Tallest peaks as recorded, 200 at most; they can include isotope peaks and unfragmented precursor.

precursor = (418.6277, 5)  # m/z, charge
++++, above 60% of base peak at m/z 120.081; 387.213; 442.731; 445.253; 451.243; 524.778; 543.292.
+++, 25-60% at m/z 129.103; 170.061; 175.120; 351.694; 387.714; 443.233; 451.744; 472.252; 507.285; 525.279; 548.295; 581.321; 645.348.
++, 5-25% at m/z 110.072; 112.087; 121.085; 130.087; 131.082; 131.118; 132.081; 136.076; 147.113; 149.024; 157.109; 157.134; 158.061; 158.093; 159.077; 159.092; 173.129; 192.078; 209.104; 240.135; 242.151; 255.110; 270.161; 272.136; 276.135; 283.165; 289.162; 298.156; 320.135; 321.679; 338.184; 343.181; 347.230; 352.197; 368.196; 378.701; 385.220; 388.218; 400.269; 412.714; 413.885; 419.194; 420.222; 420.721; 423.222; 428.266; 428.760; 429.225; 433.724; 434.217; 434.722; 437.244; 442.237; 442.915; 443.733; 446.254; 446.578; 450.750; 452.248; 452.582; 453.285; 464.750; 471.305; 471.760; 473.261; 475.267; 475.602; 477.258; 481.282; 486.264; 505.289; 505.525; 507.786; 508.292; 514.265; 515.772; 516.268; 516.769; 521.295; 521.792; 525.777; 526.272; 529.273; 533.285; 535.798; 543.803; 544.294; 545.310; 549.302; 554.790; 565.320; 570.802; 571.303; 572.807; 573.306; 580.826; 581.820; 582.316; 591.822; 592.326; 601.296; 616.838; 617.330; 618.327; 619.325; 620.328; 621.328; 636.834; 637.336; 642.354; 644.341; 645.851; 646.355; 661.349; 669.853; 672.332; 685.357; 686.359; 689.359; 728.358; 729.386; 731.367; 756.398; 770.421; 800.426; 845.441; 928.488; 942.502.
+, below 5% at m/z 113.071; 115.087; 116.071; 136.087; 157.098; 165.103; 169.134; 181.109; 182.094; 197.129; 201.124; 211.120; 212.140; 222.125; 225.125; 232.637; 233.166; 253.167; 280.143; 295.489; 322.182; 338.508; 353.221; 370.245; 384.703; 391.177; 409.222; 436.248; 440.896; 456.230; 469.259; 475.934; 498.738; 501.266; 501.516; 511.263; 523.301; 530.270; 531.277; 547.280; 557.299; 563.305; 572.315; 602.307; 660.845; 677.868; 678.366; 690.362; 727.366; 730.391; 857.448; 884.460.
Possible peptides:
  ASLRDEKGALFQAHARYR (confidence 0.99)
Mods: none | Elemental formula: C91H145N31O26 | Share of listed intensity explained: 56% | Precursor neutral mass: 2088.102 Da
Ions assigned: 110.07: Imm-H; 112.09: Imm-R-NH3; 120.08: Imm-F; 121.09: Imm-F isotope; 131.08: a2+; 136.08: Imm-Y; 157.11: y1-H2O+; 158.09: y1-NH3+; 159.08: b2+; 173.13: int(SL-CO); 175.12: y1+; 181.11: int(AH-CO); 201.12: int(SL); 209.10: int(AH); 242.15: int(GAL); 272.14: int(RD); 276.14: int(FQ); 280.14: int(AHA); 283.17: y4++; 338.18: y2+; 343.18: y5-NH3++; 351.69: y5++; 352.20: y5++ isotope; 370.25: int(KGAL); 378.70: y6-NH3++; 385.22: int(LRD); 387.21: y6++; 387.71: y6++ isotope; 388.22: y6++ 2nd isotope; 400.27: a4+; 428.27: b4+; 429.23: b8++; 442.73: y7-NH3++; 443.23: y7-NH3++ isotope; 443.73: y7-NH3++ 2nd isotope; 451.24: y7++; 451.74: y7++ isotope; 452.25: y7++ 2nd isotope; 456.23: b9-NH3++; 464.75: b9++; 472.25: int(SLRD); 477.26: y3-NH3+; 514.27: int(LRDE); 516.27: y8-NH3++; 516.77: y8-NH3++ isotope; 521.30: b10++; 521.79: b10++ isotope; 524.78: y8++; 525.28: y8++ isotope; 525.78: y8++ 2nd isotope; 529.27: int(RDEK); 543.29: b5+; 544.29: b5+ isotope; 548.30: y4-NH3+; 549.30: y4-NH3+ isotope; 565.32: y4+; 572.81: y9-NH3++; 581.32: y9++; 581.82: y9++ isotope; 616.84: y10++; 636.83: y11-NH3++; 637.34: y11-NH3++ isotope; 644.34: a6+; 645.35: y11++; 645.85: y11++ isotope; 646.36: y11++ 2nd isotope; 672.33: b6+; 685.36: y5-NH3+; 686.36: y5-NH3+ isotope; 756.40: y6-NH3+; 800.43: b7+; 857.45: b8+; 884.46: y7-NH3+; 928.49: b9+

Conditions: Sample from Homo sapiens. Protein digestion was performed with trypsin. How were the ions fragmented? By HCD.